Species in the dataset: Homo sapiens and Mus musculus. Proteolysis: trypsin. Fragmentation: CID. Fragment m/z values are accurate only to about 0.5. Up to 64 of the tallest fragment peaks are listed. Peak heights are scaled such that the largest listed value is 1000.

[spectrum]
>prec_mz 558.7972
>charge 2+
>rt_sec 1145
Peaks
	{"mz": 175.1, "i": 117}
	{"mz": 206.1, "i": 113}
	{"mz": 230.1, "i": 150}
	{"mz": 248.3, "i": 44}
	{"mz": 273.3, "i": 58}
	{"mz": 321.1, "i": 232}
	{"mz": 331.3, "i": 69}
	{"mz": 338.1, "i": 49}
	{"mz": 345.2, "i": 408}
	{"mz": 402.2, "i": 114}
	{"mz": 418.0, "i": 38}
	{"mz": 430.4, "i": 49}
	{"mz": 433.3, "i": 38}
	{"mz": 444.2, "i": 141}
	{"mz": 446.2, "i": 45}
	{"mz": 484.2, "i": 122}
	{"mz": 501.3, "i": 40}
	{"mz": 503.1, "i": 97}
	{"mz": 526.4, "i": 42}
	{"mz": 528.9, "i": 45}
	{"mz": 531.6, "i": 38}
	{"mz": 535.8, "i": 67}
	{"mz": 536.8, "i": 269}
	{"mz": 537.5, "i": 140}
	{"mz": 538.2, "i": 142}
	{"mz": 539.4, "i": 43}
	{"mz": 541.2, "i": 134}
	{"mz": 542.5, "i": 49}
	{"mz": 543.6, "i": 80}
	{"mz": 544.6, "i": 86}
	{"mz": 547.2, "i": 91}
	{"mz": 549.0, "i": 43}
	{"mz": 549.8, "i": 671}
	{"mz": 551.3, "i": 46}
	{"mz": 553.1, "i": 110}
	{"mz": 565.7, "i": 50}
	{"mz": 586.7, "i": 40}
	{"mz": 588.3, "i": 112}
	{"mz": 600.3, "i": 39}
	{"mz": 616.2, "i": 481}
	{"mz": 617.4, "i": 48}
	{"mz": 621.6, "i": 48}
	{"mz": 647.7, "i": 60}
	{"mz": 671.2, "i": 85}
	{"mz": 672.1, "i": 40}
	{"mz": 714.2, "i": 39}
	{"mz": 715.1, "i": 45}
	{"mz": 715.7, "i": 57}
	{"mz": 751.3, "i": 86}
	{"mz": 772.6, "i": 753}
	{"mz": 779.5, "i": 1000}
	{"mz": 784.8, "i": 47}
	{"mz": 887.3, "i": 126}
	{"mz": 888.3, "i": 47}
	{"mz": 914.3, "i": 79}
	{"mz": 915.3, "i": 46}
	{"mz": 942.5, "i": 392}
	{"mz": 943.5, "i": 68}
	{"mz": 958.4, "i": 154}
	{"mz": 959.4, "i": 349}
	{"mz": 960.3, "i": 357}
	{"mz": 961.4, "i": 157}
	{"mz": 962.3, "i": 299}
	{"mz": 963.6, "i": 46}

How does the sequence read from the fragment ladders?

A neutral mass of 1115.580 Da follows from the precursor at m/z 558.7972 with charge 2+.

With water plus a proton (19.018) as the starting point, the y ladder from the C-terminus reads:
y1 175.1: +156.1 = R
y2 338.1: +163.0 = Y
y3 501.3: +163.2 = Y
y5 671.2: +169.9 = a mass that would fit A + V, or G + L/I
y6 772.6: +101.4 = T
Last y ion to whole peptide (MH+): 344.0 = D with the terminal +229.16

b ions read from the N-terminal end; the starting point is a proton (1.007):
b1 345.2: +344.2 = D with the terminal +229.16
b2 446.2: +101.0 = T
b3 503.1: +56.9 = G
b4 616.2: +113.1 = L/I
b5 779.5: +163.3 = Y
b6 942.5: +163.0 = Y
The gap from the last b ion to the whole peptide (MH+, less water) is 156.1, which corresponds to R

Answer: the peptide is [+229.1629]-DTGLYYR, with calculated mass 1115.581 Da. Telling L from I takes more than these masses.

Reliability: 95%
Annotated peaks: 779.5: b5, 772.6: y6, 549.8: precursor-18^2, 616.2: b4, 345.2: b1, 942.5: b6, 321.1: y2-17, 484.2: y3-17, 175.1: y1, 588.3: a4, 503.1: b3, 671.2: y5, 943.5: b6 isotope, 338.1: y2, 617.4: b4 isotope, 446.2: b2, 501.3: y3, 672.1: y5 isotope